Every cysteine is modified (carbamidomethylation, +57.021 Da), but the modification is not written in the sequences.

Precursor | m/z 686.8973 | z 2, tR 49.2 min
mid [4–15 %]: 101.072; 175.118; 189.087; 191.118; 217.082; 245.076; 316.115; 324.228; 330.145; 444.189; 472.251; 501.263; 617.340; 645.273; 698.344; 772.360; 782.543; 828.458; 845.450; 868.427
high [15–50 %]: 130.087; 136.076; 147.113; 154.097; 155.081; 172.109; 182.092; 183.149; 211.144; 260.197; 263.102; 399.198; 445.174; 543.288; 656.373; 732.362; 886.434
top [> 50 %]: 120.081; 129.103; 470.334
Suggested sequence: QAFDEAKIPLIK - 0.90
Precursor error: +2.8 ppm
Bonds covered: 4 of 11
Peak annotations:
147.113 → y1
260.197 → y2
470.334 → y4
782.543 → y7
129.103 → y1-H2O
130.087 → y1-NH3
182.092 → b2-H2O
330.145 → b3-NH3
444.189 → b4-H2O
445.174 → b4-NH3
772.360 → b7-H2O
886.434 → b8-NH3
101.072 → a1
172.109 → a2
183.149 → IP-CO internal
211.144 → IP internal
217.082 → DE-CO internal
245.076 → DE internal
263.102 → FD internal
316.115 → DEA internal
324.228 → IPL internal
120.081 → imm(F)

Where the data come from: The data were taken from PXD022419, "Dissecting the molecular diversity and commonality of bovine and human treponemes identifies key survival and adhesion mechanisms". Recorded for this sample: material: cell pellet. Proteolytic enzyme: trypsin. Data were collected on Q Exactive.